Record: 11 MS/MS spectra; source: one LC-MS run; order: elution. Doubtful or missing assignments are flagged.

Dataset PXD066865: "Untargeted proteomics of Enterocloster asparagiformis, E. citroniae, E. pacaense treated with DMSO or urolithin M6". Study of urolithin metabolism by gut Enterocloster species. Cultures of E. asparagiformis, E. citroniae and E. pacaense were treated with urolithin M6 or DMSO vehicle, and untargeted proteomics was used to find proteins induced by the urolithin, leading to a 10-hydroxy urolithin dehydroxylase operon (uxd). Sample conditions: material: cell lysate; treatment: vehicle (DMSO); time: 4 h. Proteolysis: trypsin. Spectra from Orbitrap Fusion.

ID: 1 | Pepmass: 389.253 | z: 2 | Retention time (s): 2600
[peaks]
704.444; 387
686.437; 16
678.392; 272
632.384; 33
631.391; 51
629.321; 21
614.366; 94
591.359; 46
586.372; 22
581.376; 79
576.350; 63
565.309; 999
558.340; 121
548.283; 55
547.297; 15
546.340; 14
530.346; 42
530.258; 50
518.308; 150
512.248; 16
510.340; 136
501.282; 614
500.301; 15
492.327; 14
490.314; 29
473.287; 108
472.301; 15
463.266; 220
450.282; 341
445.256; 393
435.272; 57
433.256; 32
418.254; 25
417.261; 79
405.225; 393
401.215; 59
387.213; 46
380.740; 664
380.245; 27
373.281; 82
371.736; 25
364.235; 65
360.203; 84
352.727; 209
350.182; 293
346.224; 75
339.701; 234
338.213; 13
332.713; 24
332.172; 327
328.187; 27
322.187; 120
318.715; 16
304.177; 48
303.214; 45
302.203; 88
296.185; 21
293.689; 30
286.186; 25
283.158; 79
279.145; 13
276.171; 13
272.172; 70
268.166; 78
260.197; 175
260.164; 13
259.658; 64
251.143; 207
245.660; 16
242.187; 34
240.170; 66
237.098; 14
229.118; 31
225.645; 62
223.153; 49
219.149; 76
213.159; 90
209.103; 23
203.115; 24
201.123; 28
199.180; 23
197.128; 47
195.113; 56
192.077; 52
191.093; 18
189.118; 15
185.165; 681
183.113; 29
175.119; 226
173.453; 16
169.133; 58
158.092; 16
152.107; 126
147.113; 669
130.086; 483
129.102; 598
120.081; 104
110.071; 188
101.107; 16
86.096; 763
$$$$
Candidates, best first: no reliable match
Neutral mass: 776.491 Da

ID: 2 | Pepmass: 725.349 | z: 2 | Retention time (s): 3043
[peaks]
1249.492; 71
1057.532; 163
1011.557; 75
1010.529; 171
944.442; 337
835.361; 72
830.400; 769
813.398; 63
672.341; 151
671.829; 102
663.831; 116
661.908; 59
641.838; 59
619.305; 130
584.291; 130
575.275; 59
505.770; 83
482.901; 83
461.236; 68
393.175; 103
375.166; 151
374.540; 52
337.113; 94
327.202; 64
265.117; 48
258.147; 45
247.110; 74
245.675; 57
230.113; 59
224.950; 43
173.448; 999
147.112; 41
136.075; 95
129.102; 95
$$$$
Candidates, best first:
1. YTQLNPNSAAQDK 95%
Molecular formula: C61H96N18O23 | Protein's organism: Enterocloster citroniae | Neutral mass: 1448.683 Da
Identified fragments:
y1-H2O	129.102
immonium Y	136.075
y1	147.112
TQ internal	230.113
b2-H2O	247.110
b2	265.117
b3-H2O	375.166
b3	393.175
y4	461.236
y11-H2O++	584.291
y6	619.305
b7-H2O	813.398
y8	830.400
y9	944.442
y10	1057.532

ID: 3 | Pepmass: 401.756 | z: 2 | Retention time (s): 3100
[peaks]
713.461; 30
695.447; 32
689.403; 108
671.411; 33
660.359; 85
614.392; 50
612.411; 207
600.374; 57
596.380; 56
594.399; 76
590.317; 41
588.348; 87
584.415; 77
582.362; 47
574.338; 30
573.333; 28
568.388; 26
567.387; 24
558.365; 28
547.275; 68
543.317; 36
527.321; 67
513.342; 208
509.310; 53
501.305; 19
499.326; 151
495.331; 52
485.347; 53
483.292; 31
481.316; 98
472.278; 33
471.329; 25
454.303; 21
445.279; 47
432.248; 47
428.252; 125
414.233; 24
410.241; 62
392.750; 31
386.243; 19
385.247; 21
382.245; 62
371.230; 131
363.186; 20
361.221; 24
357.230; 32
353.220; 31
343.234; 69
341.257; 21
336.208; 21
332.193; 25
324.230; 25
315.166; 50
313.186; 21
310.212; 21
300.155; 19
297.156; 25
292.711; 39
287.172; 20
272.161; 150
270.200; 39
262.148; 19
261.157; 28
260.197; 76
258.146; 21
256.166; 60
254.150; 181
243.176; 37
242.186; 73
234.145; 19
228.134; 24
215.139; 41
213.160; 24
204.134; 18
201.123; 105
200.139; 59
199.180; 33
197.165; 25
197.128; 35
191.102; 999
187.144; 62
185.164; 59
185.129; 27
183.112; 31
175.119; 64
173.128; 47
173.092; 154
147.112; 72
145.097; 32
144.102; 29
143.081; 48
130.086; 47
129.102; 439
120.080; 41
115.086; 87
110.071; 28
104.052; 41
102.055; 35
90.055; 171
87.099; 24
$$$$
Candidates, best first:
1. IKGTIVTA 40%
Neutral mass: 801.497 Da
Identified fragments:
y1	90.055
y2-H2O	173.092
y2	191.102
b2	242.186
y3-H2O	272.161
KGT internal	287.172
y7-H2O++	336.208
b7++	357.230
GTIV internal	371.230
b4-H2O	382.245
y4-H2O	385.247
precursor-H2O++	392.750
a5	485.347
b5-H2O	495.331
b5	513.342
y6-H2O	543.317
a6	584.415
b6-H2O	594.399
b6	612.411
y7-H2O	671.411
b7-H2O	695.447
b7	713.461

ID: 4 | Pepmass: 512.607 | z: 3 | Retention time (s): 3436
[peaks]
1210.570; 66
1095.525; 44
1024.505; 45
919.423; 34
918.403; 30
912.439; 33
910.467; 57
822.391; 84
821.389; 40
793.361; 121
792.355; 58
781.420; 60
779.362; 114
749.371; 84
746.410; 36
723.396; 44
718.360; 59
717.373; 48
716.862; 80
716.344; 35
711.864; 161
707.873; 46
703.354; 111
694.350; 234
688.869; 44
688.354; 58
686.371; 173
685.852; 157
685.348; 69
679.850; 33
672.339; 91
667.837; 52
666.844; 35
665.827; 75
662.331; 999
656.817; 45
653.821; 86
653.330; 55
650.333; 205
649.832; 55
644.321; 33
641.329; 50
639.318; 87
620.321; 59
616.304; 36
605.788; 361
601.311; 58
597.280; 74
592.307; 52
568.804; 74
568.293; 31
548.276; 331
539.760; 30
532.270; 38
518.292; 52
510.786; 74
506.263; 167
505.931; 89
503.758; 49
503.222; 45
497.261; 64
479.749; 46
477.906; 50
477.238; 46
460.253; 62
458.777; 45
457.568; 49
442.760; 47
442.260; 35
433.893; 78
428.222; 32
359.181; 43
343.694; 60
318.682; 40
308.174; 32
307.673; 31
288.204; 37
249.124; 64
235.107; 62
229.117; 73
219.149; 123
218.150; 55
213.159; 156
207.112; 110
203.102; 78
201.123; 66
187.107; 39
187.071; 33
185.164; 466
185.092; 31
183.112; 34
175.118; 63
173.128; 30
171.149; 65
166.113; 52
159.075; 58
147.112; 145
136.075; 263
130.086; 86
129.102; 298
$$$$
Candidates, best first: no peptide assigned
Neutral mass: 1534.799 Da

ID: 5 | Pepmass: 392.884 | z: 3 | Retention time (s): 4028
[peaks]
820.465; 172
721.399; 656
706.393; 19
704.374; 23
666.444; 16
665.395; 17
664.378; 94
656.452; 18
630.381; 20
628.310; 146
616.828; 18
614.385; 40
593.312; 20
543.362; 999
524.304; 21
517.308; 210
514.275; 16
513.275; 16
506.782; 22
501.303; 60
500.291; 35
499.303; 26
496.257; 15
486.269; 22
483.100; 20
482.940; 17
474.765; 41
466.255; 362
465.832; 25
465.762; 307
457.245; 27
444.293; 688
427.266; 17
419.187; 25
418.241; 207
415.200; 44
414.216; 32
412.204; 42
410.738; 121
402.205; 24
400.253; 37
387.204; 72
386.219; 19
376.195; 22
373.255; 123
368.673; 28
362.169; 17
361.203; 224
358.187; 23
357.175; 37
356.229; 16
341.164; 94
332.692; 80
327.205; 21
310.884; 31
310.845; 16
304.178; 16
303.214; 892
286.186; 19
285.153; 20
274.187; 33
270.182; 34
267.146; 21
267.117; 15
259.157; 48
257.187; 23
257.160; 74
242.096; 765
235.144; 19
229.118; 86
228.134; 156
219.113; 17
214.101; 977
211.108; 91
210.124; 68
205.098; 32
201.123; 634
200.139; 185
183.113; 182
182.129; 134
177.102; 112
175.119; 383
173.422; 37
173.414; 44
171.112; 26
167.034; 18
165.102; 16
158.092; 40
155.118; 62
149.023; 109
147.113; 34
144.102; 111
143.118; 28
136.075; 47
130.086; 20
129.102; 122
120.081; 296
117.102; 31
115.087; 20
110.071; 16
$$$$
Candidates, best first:
1. VAVGADFSAIAR 45%
Neutral mass: 1175.630 Da
Identified fragments:
immonium F	120.081
a2	143.118
y1-NH3	158.092
b2	171.112
y1	175.119
y5++	259.157
b3	270.182
b4	327.205
y6++	332.692
precursor-NH3+++	387.204
y5-H2O	499.303
y5	517.308
y6	664.378

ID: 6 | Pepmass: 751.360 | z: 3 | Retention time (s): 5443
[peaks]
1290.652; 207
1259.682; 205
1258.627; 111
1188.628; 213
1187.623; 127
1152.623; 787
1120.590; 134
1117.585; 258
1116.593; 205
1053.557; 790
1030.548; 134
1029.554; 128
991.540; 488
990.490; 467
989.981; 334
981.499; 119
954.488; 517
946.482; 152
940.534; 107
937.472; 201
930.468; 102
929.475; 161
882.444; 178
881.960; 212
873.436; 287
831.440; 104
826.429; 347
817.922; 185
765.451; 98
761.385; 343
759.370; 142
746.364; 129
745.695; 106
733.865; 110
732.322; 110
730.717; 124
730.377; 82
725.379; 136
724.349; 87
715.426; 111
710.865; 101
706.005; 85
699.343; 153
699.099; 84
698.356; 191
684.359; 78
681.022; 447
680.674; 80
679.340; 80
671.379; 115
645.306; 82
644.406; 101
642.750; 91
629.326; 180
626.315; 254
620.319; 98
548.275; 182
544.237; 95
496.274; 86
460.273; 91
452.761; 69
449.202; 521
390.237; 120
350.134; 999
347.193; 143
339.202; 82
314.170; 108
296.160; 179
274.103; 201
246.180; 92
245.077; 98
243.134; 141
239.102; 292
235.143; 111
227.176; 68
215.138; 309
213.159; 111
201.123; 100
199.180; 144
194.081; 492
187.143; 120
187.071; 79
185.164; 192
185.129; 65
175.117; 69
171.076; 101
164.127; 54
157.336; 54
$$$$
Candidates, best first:
1. SGESEQITYHEPEGIVSYVK 99%
Molecular formula: C99H150N24O36 | Protein's organism: [Clostridium] asparagiforme | Neutral mass: 2251.058 Da
Identified fragments:
y2	246.180
b3	274.103
y4	496.274
y11-H2O++	620.319
y11++	629.326
y12++	710.865
precursor-NH3+++	745.695
y13++	761.385
y7	765.451
y14++	817.922
y15-NH3++	873.436
y15++	881.960
y16-H2O++	937.472
y16++	946.482
y17++	989.981
y17++ M+1	990.490
y9	991.540
y10	1120.590
Probable second peptide in the scan: EIAASDQAAALIAEK, charge 2, m/z 750.90; its peaks: b2 243.134, b3 314.170, y3 347.193, y10 1029.554, y11 1116.593, y12 1187.623

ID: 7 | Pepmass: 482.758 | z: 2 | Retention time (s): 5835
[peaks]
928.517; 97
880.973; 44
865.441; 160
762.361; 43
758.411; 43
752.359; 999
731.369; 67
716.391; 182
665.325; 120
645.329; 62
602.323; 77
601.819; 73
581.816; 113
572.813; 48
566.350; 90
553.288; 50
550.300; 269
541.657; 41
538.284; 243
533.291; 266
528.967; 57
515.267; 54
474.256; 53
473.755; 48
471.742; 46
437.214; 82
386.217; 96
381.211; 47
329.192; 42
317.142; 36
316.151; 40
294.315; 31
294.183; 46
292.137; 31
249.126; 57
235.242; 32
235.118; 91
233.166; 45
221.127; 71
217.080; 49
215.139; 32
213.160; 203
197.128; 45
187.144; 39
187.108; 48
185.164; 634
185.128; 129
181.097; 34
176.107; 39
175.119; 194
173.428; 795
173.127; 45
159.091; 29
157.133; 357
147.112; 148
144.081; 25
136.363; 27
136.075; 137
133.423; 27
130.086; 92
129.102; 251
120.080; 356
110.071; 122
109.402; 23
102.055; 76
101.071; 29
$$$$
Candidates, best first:
1. VLSDLFDR 95%
Molecular formula: C43H69N11O14 | Protein's organism: [Clostridium] asparagiforme | Neutral mass: 963.501 Da
Identified fragments:
immonium F	120.080
y1	175.119
a2	185.164
b2	213.160
LSD internal	316.151
y3	437.214
precursor-H2O++	473.755
precursor-H2O++ M+1	474.256
y4	550.300
y5	665.325
y6	752.359
y7	865.441

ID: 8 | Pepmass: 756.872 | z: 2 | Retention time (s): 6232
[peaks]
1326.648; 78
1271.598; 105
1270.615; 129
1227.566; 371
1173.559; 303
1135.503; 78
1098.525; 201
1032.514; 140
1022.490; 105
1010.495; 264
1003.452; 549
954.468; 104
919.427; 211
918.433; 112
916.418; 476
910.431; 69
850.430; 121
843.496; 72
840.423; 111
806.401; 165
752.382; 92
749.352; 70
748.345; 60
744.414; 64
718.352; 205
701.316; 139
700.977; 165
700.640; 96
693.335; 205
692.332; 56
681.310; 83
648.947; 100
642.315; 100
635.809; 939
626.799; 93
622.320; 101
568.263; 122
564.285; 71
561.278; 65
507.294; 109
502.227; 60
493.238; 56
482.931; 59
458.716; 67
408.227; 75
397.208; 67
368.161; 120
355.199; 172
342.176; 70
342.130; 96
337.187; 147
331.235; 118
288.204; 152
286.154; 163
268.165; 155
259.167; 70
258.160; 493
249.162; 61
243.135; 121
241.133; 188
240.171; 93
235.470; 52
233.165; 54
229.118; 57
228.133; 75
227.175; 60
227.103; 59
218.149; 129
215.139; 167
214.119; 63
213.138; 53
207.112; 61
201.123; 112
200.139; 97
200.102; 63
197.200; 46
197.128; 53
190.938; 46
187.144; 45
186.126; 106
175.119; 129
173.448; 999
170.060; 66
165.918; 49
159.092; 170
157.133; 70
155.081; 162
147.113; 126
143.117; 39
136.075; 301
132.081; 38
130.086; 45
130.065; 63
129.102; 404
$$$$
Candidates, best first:
1. ELPGISPEEAWER 75%
Neutral mass: 1511.729 Da
Identified fragments:
immonium W	159.092
y1	175.119
a2	215.139
b2	243.135
LPG internal	268.165
y2-H2O	286.154
PGIS internal	355.199
b4	397.208
y7++	458.716
y8++	502.227
y4	561.278
y11-H2O++	626.799
y11++	635.809
precursor-NH3++	748.345
y7	916.418
y8	1003.452
y9-H2O	1098.525
y10	1173.559
y11	1270.615

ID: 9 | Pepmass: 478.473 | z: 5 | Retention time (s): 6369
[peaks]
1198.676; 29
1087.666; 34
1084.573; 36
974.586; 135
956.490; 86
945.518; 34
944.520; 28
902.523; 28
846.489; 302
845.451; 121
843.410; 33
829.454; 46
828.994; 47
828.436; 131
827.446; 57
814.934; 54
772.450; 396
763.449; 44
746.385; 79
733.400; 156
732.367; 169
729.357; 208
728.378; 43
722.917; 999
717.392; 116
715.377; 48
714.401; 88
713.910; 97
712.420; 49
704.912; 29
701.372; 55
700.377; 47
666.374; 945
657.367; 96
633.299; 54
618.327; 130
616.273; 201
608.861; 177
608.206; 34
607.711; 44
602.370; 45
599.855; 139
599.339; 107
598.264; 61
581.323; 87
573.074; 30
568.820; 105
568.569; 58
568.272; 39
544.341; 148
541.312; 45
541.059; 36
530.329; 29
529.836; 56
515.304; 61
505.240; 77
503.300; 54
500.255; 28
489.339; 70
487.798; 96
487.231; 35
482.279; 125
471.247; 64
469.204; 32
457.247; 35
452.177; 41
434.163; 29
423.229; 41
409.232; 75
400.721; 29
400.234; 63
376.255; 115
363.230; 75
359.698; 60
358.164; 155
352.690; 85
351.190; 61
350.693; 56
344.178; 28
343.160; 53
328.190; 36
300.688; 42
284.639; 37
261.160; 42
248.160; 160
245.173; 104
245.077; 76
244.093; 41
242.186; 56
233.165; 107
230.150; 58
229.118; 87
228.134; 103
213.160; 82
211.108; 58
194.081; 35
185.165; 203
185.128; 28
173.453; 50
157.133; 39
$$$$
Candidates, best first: unassigned
Neutral mass: 2387.329 Da

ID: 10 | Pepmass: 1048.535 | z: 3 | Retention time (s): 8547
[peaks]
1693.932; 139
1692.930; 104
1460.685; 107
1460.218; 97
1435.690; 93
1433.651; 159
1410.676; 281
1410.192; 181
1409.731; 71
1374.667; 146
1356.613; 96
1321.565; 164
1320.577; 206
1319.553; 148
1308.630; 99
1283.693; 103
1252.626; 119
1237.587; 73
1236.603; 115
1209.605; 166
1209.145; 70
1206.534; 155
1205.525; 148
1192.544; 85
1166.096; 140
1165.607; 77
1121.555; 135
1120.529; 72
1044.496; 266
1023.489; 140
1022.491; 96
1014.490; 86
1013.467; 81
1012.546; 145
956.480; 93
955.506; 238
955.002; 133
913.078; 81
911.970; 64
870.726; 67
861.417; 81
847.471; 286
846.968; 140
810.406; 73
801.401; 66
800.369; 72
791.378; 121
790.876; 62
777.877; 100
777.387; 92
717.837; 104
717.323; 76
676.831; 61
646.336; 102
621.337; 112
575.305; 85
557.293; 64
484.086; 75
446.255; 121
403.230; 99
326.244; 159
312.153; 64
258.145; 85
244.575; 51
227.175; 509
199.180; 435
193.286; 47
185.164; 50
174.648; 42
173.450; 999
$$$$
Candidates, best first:
1. LLVADQSSC[+58.0055]FLSEPVDVSKYGLIFAGAQK 90%
Protein's organism: [Clostridium] asparagiforme | Neutral mass: 3142.583 Da
Identified fragments:
a2	199.180
b2	227.175
y2-NH3	258.145
PVD internal	312.153
b3	326.244
y4	403.230
y6	621.337
y16++	846.968
y18++	955.002
y18++ M+1	955.506
b20++	1120.529
y23++	1252.626
b13-H2O	1433.651
y16	1692.930
y16 M+1	1693.932

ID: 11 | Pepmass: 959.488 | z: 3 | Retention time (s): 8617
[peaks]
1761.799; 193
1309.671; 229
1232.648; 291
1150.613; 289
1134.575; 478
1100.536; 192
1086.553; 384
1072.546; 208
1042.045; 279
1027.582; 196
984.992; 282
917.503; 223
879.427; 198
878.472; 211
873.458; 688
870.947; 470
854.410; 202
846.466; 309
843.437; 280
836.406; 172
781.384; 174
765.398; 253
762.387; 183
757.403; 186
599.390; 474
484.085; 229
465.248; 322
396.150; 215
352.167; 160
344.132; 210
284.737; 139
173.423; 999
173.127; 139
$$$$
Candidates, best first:
1. SGNPGPVWLDIPMDIQEAEIDPNKLK 90%
Molecular formula: C128H202N32O41S | Protein's organism: [Clostridium] asparagiforme | Neutral mass: 2875.442 Da
Identified fragments:
b5-NH3	396.150
y5	599.390
y15++	870.947
y23+++	873.458
y17++	984.992
y9	1027.582
y19++	1134.575
y21++	1232.648
y23++	1309.671